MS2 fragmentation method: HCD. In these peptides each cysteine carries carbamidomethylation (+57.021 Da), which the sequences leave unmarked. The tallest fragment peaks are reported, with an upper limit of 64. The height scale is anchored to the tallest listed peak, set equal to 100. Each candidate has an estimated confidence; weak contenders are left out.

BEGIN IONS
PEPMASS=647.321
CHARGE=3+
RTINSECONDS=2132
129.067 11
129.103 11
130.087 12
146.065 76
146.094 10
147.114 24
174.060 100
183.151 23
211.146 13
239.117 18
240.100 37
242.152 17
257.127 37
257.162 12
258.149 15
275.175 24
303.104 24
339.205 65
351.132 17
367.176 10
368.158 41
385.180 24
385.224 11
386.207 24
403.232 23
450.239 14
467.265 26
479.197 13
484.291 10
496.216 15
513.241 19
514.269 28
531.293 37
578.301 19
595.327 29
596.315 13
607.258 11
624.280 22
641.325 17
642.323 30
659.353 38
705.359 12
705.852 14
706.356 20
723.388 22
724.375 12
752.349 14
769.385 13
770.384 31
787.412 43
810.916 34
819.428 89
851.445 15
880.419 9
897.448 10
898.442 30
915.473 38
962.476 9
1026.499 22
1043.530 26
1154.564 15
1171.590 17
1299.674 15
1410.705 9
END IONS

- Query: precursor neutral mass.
  Neutral mass = 3 × (m/z − 1.00728) = 1938.941 Da.

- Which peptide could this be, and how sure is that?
  QQQQQQQQQQQQQQK - 0.99

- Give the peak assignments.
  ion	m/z
y6	787.412
b3-NH3	368.158
y7	915.473
y5	659.353
b2	257.127
b2-NH3	240.100
y4	531.293
y6-NH3	770.384
y7-NH3	898.442
y5-NH3	642.323
y4-NH3	514.269
y8	1043.530
y2	275.175
y3-NH3	386.207
y1	147.114
y3	403.232
b5-NH3	624.280
y8-NH3	1026.499
y11-NH3(2+)+i	706.356
b4	513.241
b2-H2O	239.117
y9	1171.590
b4-NH3	496.216
y9-NH3	1154.564
y2-NH3	258.149
y11-NH3(2+)	705.852
y1-NH3	130.087
y2-H2O	257.162
y1-H2O	129.103
y3-H2O	385.224
b3-H2O	367.176